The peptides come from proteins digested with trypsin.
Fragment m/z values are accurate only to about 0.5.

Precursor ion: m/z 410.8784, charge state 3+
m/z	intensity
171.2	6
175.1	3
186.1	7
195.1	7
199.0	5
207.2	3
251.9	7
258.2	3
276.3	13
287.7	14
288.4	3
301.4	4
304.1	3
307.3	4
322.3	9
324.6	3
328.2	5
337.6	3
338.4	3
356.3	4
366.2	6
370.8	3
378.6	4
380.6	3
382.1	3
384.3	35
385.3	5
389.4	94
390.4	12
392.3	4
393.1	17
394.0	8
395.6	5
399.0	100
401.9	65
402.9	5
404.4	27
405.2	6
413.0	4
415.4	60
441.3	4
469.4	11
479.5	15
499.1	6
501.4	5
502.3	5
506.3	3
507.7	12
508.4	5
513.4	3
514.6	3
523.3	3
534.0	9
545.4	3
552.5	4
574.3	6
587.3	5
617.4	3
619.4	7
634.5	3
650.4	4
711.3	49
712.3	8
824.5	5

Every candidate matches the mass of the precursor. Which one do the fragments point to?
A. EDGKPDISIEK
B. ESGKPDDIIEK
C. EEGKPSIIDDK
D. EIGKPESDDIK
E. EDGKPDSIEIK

B, namely ESGKPDDIIEK. b and y ions matched in the spectrum: 4 for A, 13 for B, 2 for C, 2 for D and 4 for E.

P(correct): 99%
Explained peaks: 276.3 y2, 384.3 b4-H2O, 385.3 b4-H2O M+1, 389.4 y3, 390.4 y3 M+1, 401.9 b4, 402.9 b4 M+1, 415.4 y7++, 469.4 b9-H2O++, 479.5 y8++, 502.3 y4, 507.7 y9++, 534.0 b10-H2O++, 617.4 y5, 711.3 b7-H2O, 712.3 b7-H2O M+1